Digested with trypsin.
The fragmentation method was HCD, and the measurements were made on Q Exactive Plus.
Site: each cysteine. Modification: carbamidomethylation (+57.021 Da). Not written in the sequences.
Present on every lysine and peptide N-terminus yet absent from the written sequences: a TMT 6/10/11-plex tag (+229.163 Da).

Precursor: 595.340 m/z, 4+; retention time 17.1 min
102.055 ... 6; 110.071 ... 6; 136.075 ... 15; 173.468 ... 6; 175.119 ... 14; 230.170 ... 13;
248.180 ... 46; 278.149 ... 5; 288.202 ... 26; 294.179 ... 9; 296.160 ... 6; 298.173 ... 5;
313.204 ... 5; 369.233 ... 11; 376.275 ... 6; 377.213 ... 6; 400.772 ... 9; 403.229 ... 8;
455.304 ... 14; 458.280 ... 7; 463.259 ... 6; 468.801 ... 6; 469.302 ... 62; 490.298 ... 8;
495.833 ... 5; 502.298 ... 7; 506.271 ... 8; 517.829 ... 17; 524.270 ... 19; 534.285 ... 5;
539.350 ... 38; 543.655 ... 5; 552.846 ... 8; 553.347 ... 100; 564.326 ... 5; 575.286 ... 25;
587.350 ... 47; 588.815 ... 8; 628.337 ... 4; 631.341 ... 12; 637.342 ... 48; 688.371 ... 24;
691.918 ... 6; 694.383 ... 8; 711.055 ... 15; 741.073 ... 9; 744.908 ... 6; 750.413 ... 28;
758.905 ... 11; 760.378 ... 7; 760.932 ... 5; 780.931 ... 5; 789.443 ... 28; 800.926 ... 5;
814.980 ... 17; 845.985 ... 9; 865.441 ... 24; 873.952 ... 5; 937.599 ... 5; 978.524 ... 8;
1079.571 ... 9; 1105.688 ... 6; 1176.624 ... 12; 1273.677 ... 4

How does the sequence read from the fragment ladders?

Charge 4+ and m/z 595.340 put the neutral mass of the precursor at 2377.331 Da.

y series, C-terminal residue first, counted from water plus a proton (19.018):
y1 175.119: +156.101 = R
y3 377.213: +202.094 = a gap that could be A + M, or T + T
y4 490.298: +113.085 = L/I
y5 587.350: +97.052 = P
y6 750.413: +163.063 = Y
y7 865.441: +115.028 = D
y8 978.524: +113.083 = L/I
y9 1079.571: +101.047 = T
y10 1176.624: +97.053 = P
y11 1273.677: +97.053 = P
From the last y ion up to MH+: 1104.66 = a gap that this step does not resolve

b ladder as read from the N-terminus, with a proton (1.007) as the base:
b(n) 937.599: +936.592 = a gap that this step does not resolve
b(n) 1105.688: +168.089 = a gap that could be A + P

These singly charged ions give only part of the sequence: {936.592}{168.089}PPTLDYPL{202.094}R. Any L could be I.

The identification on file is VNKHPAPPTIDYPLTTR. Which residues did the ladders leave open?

(tmt)-VNK(tmt)H weighs 936.591, for the gap of 936.592.
PA weighs 168.090, for the gap of 168.089.
TT weighs 202.095, for the gap of 202.094.
Total: 2377.352 Da calculated, 2377.331 Da from the precursor.

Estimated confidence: probable
Peak identities:
| m/z | ion |
|---|---|
| 175.12 | y1 |
| 377.21 | y3 |
| 490.30 | y4 |
| 587.35 | y5 |
| 294.18 | y5^2 |
| 750.41 | y6 |
| 865.44 | y7 |
| 978.52 | y8 |
| 1079.57 | y9 |
| 1176.62 | y10 |
| 588.82 | y10^2 |
| 1273.68 | y11 |
| 637.34 | y11^2 |
| 400.77 | b3^2 |
| 937.60 | b4 |
| 469.30 | b4^2 |
| 313.20 | b4^3 |
| 517.83 | b5^2 |
| 1105.69 | b6 |
| 553.35 | b6^2 |
| 369.23 | b6^3 |
| 814.98 | b11^2 |
| 543.66 | b11^3 |
| 628.34 | y11-H2O^2 |
| 691.92 | b9-H2O^2 |
| 278.15 | internal PPT-H2O |
| 296.16 | internal PPT |
| 524.27 | internal PPTID |
| 110.07 | H immonium |
| 136.08 | Y immonium |
| 230.17 | cleaved tag |